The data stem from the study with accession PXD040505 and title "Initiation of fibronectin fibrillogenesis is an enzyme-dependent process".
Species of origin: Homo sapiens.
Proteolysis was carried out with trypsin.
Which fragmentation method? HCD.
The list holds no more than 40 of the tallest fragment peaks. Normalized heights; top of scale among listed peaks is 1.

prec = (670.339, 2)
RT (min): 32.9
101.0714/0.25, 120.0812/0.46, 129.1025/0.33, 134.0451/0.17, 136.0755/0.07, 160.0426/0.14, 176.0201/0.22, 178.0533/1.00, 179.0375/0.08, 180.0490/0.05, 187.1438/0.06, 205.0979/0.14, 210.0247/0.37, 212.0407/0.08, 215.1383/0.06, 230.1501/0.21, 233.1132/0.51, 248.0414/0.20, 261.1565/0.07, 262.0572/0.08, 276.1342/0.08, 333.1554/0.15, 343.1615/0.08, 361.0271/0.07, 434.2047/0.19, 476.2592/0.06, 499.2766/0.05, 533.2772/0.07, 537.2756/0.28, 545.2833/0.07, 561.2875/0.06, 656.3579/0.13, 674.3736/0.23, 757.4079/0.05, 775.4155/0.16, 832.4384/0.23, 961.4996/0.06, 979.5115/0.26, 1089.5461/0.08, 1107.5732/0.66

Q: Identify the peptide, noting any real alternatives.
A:
#1 TKTETITGFQVD (near certain)

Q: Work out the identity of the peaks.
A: 134.05 y1 | 233.11 y2 | 230.15 b2 | 561.29 b5 | 674.37 b6 | 775.42 b7 | 832.44 b8 | 979.51 b9 | 1107.57 b10 | 343.16 y3-H2O | 656.36 b6-H2O | 757.41 b7-H2O | 961.50 b9-H2O | 1089.55 b10-H2O | 545.28 b10-H2O²⁺ | 187.14 internal-TI-CO | 205.10 internal-GF | 215.14 internal-TI | 276.13 internal-FQ | 333.16 internal-GFQ | 434.20 internal-TGFQ | 101.07 immonium Q | 120.08 immonium F

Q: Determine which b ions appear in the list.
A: b2, b5, b6, b7, b8, b9 and b10.